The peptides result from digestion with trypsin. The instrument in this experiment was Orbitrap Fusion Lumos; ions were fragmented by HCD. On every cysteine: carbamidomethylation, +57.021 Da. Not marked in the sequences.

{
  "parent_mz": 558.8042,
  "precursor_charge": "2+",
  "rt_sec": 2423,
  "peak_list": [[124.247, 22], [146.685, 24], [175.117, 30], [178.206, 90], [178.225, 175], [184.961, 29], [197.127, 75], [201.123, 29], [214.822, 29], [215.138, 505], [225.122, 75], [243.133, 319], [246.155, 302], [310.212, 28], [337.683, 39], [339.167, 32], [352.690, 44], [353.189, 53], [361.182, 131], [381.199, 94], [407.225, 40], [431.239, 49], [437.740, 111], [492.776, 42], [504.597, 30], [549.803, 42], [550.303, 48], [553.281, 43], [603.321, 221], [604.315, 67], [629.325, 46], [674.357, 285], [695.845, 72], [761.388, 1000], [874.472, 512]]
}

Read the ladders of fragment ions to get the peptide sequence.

With a charge of 2+, the precursor at m/z 558.8042 amounts to 1115.594 Da as a neutral molecule.

The y-ion series, read from the C-terminus, with a start of 19.018 (water plus a proton):
y1 175.117: +156.099 = R
y2 246.155: +71.038 = A
y3 361.182: +115.027 = D
y 603.321: +242.139 = possibly E + L/I, or K + N (order not shown)
y 674.357: +71.036 = A
y 761.388: +87.031 = S
y 874.472: +113.084 = L/I
Going from the last y ion to the whole peptide (MH+): 242.13 = possibly E + L/I, or K + N (order not shown)

What the steps support is [242.13]LSA[242.139]DAR; they leave the rest open. Each L may be isoleucine.

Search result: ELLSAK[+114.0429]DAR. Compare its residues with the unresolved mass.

EL accounts for the 242.13 gap (calc. 242.127).
K[+114.0429] accounts for the 242.139 gap (calc. 242.138).
Calculated mass 1115.593 Da; observed 1115.594 Da.

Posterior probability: 99%
Interpreted peaks:
y1: 175.12
int. LS: 201.12
a2: 215.14
b2-H2O: 225.12
b2: 243.13
y2: 246.16
y5++: 337.68
y3: 361.18
y6++: 381.20
y7++: 437.74
y4: 603.32
y5: 674.36
y6: 761.39
y7: 874.47